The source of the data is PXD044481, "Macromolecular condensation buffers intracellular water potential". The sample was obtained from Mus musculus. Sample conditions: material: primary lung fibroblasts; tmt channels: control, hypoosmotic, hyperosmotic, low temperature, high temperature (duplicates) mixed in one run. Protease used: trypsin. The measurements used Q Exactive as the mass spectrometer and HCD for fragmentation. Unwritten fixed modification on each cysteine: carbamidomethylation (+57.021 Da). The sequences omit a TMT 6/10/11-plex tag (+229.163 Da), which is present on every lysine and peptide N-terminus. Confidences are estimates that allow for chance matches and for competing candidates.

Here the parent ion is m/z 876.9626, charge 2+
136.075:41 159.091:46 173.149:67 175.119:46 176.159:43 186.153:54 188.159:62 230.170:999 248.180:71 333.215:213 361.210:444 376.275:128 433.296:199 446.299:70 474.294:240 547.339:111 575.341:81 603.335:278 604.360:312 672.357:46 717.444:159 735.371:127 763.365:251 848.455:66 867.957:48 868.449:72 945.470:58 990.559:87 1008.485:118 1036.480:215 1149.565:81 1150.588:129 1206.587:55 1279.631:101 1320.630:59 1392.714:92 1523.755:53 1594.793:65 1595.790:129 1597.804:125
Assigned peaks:
376.28 → y1 +K
433.30 → y2 +G
547.34 → y3 +N
604.36 → y4 +G
717.44 → y5 +L
990.56 → y7 +LC
1150.59 → y8 +C
1279.63 → y9 +E
1392.71 → y10 +L
361.21 → b1 +M
474.29 → b2 +L
603.34 → b3 +E
763.37 → b4 +C
1036.48 → b6 +LC
1149.57 → b7 +L
1206.59 → b8 +G
1320.63 → b9 +N
333.22 → a1
446.30 → a2
575.34 → a3
735.37 → a4
1008.49 → a6
867.96 → precursor-18(2+)
868.45 → precursor-17(2+)
230.17 → whole tag
Best hit: MLECLCLGNGK - confident
Chemical formula: C68[13C]8H131N17[15N]2O21S3
Monoisotopic mass: 1751.9138 Da
Precursor mass error: -1.8 ppm
Backbone bonds with an ion: 9 of 10
Organism: Mus musculus
Measured neutral mass: 1751.911 Da
Residues whose order the peaks leave open: L5-C6